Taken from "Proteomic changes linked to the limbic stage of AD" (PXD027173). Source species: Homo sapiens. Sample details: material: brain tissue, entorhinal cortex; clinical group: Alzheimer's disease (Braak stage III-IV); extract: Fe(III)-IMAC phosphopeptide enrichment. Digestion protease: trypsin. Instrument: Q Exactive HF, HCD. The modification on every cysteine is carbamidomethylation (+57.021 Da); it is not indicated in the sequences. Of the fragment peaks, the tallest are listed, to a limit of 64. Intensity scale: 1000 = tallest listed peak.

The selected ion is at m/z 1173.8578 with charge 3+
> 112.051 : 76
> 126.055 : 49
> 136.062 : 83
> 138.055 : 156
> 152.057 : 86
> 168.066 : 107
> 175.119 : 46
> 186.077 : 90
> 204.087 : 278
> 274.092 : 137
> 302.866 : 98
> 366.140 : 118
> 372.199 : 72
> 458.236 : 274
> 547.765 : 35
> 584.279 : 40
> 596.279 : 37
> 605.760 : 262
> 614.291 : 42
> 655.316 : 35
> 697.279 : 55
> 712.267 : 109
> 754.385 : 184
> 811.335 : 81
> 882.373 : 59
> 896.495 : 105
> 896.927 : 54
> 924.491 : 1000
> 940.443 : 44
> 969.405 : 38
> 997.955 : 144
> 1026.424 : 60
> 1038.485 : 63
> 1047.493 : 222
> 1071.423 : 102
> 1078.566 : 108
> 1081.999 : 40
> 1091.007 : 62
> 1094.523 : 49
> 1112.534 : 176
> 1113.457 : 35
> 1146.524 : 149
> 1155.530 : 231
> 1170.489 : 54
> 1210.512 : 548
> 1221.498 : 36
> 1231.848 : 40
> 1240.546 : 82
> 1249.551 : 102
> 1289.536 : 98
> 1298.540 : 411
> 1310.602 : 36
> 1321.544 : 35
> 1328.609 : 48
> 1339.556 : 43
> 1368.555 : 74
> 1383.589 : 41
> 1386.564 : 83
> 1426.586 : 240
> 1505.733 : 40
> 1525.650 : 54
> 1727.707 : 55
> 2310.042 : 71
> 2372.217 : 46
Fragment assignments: y1 at 175.119, b4 at 372.199, y4 at 458.236, b6 at 584.279, y12^2 at 605.760, y6-98 at 614.291, b7 at 655.316, y6 at 712.267, b8 at 754.385, y7 at 811.335, y8 at 882.373, a10 at 896.495, b20^2 at 896.927, b10 at 924.491, b21^2 at 940.443, y9 at 969.405, b22^2 at 997.955, y10 at 1026.424, b23-18^2 at 1038.485, b23^2 at 1047.493, b12 at 1078.566, b24-18^2 at 1081.999, b24^2 at 1091.007, y12-98 at 1112.534, y11 at 1113.457, b25-18^2 at 1146.524, b25^2 at 1155.530, y12 at 1210.512, y25^2 at 1221.498, y27-98^2 at 1249.551, y27-18^2 at 1289.536, y27^2 at 1298.540, b29-18^2 at 1310.602, y13-18 at 1321.544, y14-98 at 1328.609, y13 at 1339.556, y29^2 at 1383.589, y14 at 1426.586, b17 at 1505.733, y15 at 1525.650, y17 at 1727.707, b25 at 2310.042
First choice: SAGRPDAVGLPGPGGSEDTASDVSEPSGSAVSS[Phospho]PGER (prob. 85%); else SAGRPDAVGLPGPGGSEDTASDVSEPSGSAVS[Phospho]SPGER (prob. 15%)
Positional isomers that this scan does not fully resolve.
Modifications: phosphorylation on S33
Molecular formula: C139H224N43O62P
Calculated mass: 3518.5435 Da
Intensity explained: 74%
Bonds covered: 21 of 36
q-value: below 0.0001
Measured neutral mass: 3518.552 Da
Order taken from the database: S1-R4, P5-D6, G9-L10, P11-G12, P13-E17, D18-A20, S32-S33, P34-E36